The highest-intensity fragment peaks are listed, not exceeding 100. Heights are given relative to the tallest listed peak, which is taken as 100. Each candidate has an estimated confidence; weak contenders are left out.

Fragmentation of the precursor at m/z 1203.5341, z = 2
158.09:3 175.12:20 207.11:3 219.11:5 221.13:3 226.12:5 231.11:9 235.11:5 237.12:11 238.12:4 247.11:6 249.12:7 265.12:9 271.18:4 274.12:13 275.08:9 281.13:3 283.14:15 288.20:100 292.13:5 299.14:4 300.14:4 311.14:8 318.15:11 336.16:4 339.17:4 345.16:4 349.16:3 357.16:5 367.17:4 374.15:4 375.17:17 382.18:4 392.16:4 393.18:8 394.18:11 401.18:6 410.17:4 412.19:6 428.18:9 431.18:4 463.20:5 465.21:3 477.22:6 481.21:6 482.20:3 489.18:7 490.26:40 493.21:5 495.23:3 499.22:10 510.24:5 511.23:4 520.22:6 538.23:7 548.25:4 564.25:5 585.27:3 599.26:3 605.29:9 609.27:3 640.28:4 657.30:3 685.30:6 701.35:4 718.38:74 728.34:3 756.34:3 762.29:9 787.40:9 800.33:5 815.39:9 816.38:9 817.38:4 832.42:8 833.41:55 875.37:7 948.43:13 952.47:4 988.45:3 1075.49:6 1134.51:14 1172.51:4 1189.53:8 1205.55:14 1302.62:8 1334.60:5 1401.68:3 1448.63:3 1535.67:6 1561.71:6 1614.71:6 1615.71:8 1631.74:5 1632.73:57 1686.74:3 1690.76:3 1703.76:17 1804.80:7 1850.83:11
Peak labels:
175.12 y1
288.20 y2
490.26 y4
605.29 y5
718.38 y6
833.41 y7
948.43 y8
1134.51 y9
1205.55 y10
1334.60 y11
1448.63 y12
1535.67 y13
1632.73 y14
1703.76 y15
1850.83 y16
292.13 b3
393.18 b4
158.09 y1-NH3
271.18 y2-NH3
701.35 y6-NH3
815.39 y7-H2O
816.38 y7-NH3
1614.71 y14-H2O
1615.71 y14-NH3
1686.74 y15-NH3
274.12 b3-H2O
375.17 b4-H2O
538.23 b5-H2O
685.30 b6-H2O
756.34 b7-H2O
207.11 int. SF-CO
219.11 int. FA
221.13 int. FT-CO
231.11 int. FT-H2O
235.11 int. SF
237.12 int. TY-CO
247.11 int. TY-H2O
249.12 int. FT
265.12 int. TY
281.13 int. PSN-H2O
283.14 int. YF-CO
299.14 int. PSN
311.14 int. YF
318.15 int. SFT-H2O
336.16 int. SFT
382.18 int. YFA
394.18 int. FTY-H2O
412.19 int. FTY
431.18 int. N[Deamidated]LDS
499.22 int. SFTY
Best candidate: GSFTYFAPSNEAWDN[Deamidated]LDSDIR [confident]
PTMs: deamidation on N15
Chemical formula: C107H148N26O38
Theoretical neutral mass: 2405.0448 Da
Mass error: +3.7 ppm
Bonds covered: 17 of 20
Taxon: Homo sapiens
Neutral mass: 2405.054 Da

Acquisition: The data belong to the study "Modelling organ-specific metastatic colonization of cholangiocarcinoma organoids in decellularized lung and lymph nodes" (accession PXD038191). Biological source: Homo sapiens. Sample details: material: decellularized lung tissue. Proteins were proteolysed with trypsin. These are HCD spectra acquired on Orbitrap Fusion Lumos.